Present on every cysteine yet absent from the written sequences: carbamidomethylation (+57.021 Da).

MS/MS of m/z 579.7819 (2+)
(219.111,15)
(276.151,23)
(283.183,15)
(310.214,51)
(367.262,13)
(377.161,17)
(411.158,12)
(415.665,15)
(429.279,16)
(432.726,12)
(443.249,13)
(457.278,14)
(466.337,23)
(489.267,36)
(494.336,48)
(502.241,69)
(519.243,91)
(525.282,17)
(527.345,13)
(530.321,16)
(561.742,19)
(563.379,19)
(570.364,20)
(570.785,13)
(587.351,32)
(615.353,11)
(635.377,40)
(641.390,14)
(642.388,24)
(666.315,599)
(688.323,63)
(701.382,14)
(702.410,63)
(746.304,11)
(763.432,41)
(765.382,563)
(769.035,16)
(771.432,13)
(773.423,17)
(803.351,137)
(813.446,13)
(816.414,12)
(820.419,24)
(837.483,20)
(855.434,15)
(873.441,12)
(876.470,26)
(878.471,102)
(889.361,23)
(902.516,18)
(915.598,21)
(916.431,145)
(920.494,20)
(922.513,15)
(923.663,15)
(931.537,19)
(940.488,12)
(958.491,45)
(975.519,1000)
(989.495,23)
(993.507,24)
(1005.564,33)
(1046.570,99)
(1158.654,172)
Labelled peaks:
* 276.151 = y2 +EK
* 502.241 = y4 +PE
* 688.323 = y5 +W
* 803.351 = y6 +D
* 916.431 = y7 +L
* 570.785 = precursor-H2O++
Sequence: EILDWPEEK
P(correct): 90%
Modified residues: none
Calculated monoisotopic mass: 1157.5605 Da
Error: -9.7 ppm
Cleavages seen: 5 of 8
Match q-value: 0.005
Source protein: Phosphotransferase (PDIGIT_LOCUS8557, A0A9W4UGF0)
Location: 436-444
Species: Periconia digitata
Measured neutral mass: 1157.549 Da
Probably co-isolated: IAPLVFGTADR (2+), giving y5 519.243, y6 666.315, y7 765.382, y9 975.519

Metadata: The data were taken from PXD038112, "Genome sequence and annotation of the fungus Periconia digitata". The analysed material came from Periconia digitata. The sample: strain: Y3 (CNCM I-4278); material: mycelium. Protein digestion was performed with trypsin. The experiment used timsTOF Pro as its mass spectrometer.